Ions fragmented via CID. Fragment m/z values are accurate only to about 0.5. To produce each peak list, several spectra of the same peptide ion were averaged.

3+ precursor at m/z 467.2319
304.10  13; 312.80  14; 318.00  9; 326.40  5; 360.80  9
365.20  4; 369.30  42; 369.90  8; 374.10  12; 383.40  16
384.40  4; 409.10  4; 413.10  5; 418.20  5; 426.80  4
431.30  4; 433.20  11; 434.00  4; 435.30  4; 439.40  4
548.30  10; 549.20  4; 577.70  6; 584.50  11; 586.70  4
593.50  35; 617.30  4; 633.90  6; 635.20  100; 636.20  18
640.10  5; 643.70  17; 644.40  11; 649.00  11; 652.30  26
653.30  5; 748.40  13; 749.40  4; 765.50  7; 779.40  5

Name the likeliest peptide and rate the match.
ITSHNVLSDEER 99%

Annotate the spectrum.
304.10 is y2; 383.40 is b7++; 426.80 is b8++; 433.20 is y3; 439.40 is b4; 548.30 is y4; 549.20 is y4 M+1; 584.50 is y10-H2O++; 593.50 is y10++; 617.30 is y5-H2O; 635.20 is y5; 636.20 is y5 M+1; 643.70 is y11++; 652.30 is b6; 653.30 is b6 M+1; 748.40 is y6; 749.40 is y6 M+1; 765.50 is b7

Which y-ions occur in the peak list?
y2, y3, y4, y5, y6, y10 and y11.

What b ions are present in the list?
b4, b6, b7 and b8.

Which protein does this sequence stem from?
Chromatin structure-remodeling complex subunit rsc58 (rsc58, Q10412), residues 294 to 305.

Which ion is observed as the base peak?
m/z 635.20 corresponds to y5, i.e. the last 5 residues (SDEER), charge 1+.